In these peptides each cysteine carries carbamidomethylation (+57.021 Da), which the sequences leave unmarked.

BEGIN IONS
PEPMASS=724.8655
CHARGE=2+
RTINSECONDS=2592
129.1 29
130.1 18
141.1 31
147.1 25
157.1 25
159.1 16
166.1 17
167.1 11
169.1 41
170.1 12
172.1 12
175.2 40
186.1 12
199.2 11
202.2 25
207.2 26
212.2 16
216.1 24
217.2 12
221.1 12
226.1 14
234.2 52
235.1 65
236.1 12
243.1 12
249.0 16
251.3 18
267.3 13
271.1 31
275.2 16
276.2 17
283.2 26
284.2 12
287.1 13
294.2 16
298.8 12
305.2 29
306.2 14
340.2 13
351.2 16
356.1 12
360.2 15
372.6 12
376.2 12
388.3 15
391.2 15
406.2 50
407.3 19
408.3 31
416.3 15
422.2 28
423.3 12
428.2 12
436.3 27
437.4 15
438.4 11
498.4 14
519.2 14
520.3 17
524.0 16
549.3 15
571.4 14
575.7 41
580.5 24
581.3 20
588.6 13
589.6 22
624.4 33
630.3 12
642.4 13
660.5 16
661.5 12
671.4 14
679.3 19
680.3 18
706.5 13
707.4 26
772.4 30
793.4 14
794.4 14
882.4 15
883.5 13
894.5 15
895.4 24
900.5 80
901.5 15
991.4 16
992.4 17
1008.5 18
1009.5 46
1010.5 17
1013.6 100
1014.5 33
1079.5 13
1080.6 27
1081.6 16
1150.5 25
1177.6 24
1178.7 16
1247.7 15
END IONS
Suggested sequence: SNPHLQTFTFTR (prob. 0.99)
Mods: none; Elemental formula: C65H97N19O19; Monoisotopic mass: 1447.7208 Da; Precursor error: -3.0 ppm; Explained intensity: 36%; Bonds covered: 9 of 11; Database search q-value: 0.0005; Protein: Extended synaptotagmin-1 (ESYT1, Q9BSJ8); Protein's organism: Homo sapiens; Termini: one end was not made by the enzyme; Residues the ladder does not order: S1-N2, F8-T9
Annotated peaks: y8 1013.6, y7 900.5, y3-NH3 406.2, b9-NH3 1009.5, y9^2 575.7, y1 175.2, y8 iso1 1014.5, y10^2 624.4, a3 271.1, a4 408.3, y6 772.4, b4 436.3, b2 202.2, y1-H2O 157.1, y9 1150.5, y3-NH3 iso1 407.3, b9-H2O 1008.5, y2 276.2, b9-NH3 iso1 1010.5, y10 1247.7, y7 iso1 901.5, y7-H2O 882.4, b5 549.3, y5 671.4, y3 423.3

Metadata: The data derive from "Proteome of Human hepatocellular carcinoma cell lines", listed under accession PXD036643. Sample origin: Homo sapiens. Experimental condition: run type: fraction series; strain: HCCLM3; material: cultured cells; health: hepatocellular carcinoma; medium: DMEM with 10% fetal bovine serum; extract: whole-cell lysate tryptic peptides, high-pH reversed-phase fractionated; fraction: 6. The protein sample was treated with trypsin for digestion. MS2 spectra: HCD, acquired on Q Exactive HF. Low-resolution MS/MS; allow 0.5 m/z on fragment masses.